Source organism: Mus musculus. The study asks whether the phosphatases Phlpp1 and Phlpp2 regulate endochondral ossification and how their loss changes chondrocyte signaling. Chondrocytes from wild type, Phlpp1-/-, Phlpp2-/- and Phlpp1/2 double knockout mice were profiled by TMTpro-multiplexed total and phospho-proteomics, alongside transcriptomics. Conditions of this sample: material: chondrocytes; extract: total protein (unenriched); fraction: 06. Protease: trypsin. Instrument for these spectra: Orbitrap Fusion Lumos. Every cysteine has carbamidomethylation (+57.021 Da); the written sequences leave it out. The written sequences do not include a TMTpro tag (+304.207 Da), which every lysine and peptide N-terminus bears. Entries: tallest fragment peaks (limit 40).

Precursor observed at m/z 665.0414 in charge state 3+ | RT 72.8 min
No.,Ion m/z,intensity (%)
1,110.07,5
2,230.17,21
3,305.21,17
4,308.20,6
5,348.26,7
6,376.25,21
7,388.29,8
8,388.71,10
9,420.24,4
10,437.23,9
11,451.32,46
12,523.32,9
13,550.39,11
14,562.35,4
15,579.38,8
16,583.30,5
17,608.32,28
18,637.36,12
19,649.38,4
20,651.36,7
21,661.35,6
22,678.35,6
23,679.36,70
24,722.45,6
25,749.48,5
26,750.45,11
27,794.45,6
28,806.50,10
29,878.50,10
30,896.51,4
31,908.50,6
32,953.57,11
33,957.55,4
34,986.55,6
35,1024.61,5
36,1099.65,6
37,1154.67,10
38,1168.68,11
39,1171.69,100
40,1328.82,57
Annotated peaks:
451.32: y1
550.39: y2
794.45: y4
908.50: y5
608.32: b3
679.36: b4
986.55: b7
661.35: b4-H2O
651.36: a4
308.20: internal-PPL
305.21: intact tag
Call: SSEAPPLVNEDVK [near certain, 99%]
Modifications: only the fixed ones | Molecular formula: C75[13C]14H147N17[15N]4O29 | Monoisotopic mass: 1992.1025 Da | Intensity explained: 35% | Protein: Dolichyl-diphosphooligosaccharide--protein glycosyltransferase subunit 1 (Rpn1, Q91YQ5) | Location: 26-38 | Precursor neutral mass: 1992.102 Da | Termini: one end was not made by the enzyme | Order not fixed by the main ion series: S1-E3, P5-L7, E10-D11